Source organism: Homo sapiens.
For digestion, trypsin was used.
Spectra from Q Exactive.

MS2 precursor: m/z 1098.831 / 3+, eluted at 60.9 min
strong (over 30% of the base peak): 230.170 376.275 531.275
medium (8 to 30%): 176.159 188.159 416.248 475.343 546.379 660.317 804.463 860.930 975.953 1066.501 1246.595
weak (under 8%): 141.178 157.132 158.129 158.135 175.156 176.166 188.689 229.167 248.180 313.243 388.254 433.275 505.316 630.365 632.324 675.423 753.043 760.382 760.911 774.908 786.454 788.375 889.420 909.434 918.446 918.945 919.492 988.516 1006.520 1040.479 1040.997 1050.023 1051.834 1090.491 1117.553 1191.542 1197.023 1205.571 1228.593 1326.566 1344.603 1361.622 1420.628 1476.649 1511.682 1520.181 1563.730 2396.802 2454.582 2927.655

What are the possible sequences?
[TMT6plex]-WDEQTSNTK[TMT6plex]GDDDEES[Phospho]DEEAVK[TMT6plex]
P(correct): 99%

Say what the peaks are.
230.17 → whole tag
376.28 → y1
388.25 → a1
416.25 → b1
475.34 → y2
531.28 → b2
546.38 → y3
632.32 → a3
660.32 → b3
675.42 → y4
760.38 → a4
774.91 → b9 2+
786.45 → y5-H2O
788.38 → b4
804.46 → y5
860.93 → b11 2+
889.42 → b5
909.43 → b12-H2O 2+
918.45 → b12 2+
918.95 → b12 2+ iso1
919.49 → y6
975.95 → b13 2+
988.52 → y7-H3PO4
1040.48 → b14 2+
1090.49 → b7
1117.55 → y8-H3PO4
1191.54 → b8
1197.02 → b17-H3PO4 2+
1246.60 → y9-H3PO4
1326.57 → y9-H2O
1361.62 → y10-H3PO4
1476.65 → y11-H3PO4

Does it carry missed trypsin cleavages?
1; cleavage was missed after K9.